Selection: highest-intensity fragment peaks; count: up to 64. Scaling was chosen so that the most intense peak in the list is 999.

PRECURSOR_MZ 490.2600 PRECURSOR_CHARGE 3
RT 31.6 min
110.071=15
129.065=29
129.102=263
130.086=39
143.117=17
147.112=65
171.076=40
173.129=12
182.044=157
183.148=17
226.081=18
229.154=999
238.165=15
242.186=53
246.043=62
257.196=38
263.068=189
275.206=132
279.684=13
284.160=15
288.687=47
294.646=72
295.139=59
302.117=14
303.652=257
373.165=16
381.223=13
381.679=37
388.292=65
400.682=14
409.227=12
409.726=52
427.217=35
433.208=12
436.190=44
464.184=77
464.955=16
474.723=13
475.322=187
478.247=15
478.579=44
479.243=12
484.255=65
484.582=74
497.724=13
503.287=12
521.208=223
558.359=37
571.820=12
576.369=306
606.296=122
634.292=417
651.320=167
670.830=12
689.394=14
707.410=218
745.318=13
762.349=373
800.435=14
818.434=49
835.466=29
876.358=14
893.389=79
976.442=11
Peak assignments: y1 +K = 147.112, y2 +K = 275.206, y3 +I = 388.292, y4 +S = 475.322, y4(2+) = 238.165, y5 +T = 576.369, y5(2+) = 288.687, y6 +M = 707.410, y7 +Q = 835.466, y9(2+) +GI = 503.287, y10(2+) +H = 571.820, b2 +[-17.0265]-QN = 226.081, b4 +TH = 464.184, b5 +G = 521.208, b6 +I = 634.292, b7 +Q = 762.349, b7(2+) = 381.679, b8 +M = 893.389, b9(2+) +T = 497.724, y1-H2O = 129.102, y1-NH3 = 130.086, y2-H2O = 257.196, y5-H2O = 558.359, y5-H2O(2+) = 279.684, y6-H2O = 689.394, y7-NH3 = 818.434, y7-H2O(2+) = 409.227, y7-NH3(2+) = 409.726, b7-NH3 = 745.318, b7-NH3(2+) = 373.165, b8-NH3 = 876.358, a4 = 436.190, a6 = 606.296, parent-H2O(3+) = 484.255, parent-NH3(3+) = 484.582, internal IK = 242.186, internal MTSI = 433.208, immonium H = 110.071
Match: [-17.0265]-QNTHGIQMTSIKK
Estimated confidence: 90%
Lower-ranked matches: n/a
Elemental formula: C62H105N19O20S
Matched intensity: 59%
Bond coverage: 11 of 12
Order taken from the database: Q1-N2

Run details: Sample organism: Homo sapiens. The proteins underwent trypsin digestion. Note that fragmentation was by HCD.